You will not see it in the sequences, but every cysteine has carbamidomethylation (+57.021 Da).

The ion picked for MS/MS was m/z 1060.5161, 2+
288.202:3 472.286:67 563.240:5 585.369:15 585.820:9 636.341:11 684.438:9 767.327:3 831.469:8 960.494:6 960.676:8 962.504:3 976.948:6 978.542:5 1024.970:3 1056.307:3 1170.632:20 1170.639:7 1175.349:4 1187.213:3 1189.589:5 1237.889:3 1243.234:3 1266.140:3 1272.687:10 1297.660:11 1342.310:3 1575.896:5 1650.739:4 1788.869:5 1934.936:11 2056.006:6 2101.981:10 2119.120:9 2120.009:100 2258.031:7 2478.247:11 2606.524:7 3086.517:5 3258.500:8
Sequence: NAFTEM(+15.99)LGDFFM(+15.99)VIPSIR (99%)
Monoisotopic mass: 2119.0118 Da
Precursor error: +2.7 ppm
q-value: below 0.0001
Peak identities:
  288.202 y2
  472.286 y4
  563.240 b5
  585.369 y5
  684.438 y6
  831.469 y7
  978.542 y8
  1297.660 y11
  1934.936 y16
  2120.009 parent

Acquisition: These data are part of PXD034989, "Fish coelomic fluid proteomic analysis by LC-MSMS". Proteins were digested with trypsin. The data come from timsTOF Pro.